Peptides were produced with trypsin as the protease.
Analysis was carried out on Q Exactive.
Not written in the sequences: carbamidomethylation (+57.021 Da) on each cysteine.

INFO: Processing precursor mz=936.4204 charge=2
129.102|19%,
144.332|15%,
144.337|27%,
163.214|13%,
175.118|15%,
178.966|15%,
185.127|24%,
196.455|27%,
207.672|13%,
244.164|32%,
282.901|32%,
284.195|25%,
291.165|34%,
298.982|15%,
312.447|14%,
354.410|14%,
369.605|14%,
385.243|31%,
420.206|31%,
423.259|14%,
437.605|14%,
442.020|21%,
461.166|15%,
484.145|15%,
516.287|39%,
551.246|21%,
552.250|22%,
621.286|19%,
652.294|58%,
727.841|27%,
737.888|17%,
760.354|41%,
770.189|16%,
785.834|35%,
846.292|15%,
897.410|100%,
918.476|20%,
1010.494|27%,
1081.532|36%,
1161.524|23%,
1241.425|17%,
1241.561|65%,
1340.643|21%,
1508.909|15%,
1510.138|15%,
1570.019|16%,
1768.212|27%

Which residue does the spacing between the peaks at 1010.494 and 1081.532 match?
Peak-to-peak difference 71.038; matches alanine (A), residue mass 71.037.

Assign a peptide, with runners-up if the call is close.
GSASDNVCAIHEDAAQAR
Estimated confidence: very strong

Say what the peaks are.
175.118: y1 | 516.287: y5 | 621.286: y11^2 | 727.841: y13^2 | 760.354: y7 | 897.410: y8 | 1010.494: y9 | 1081.532: y10 | 1241.561: y11 | 1340.643: y12

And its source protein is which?
Cystatin-C-like (LOC115596309, A0A671YRD3), residues 87 to 104.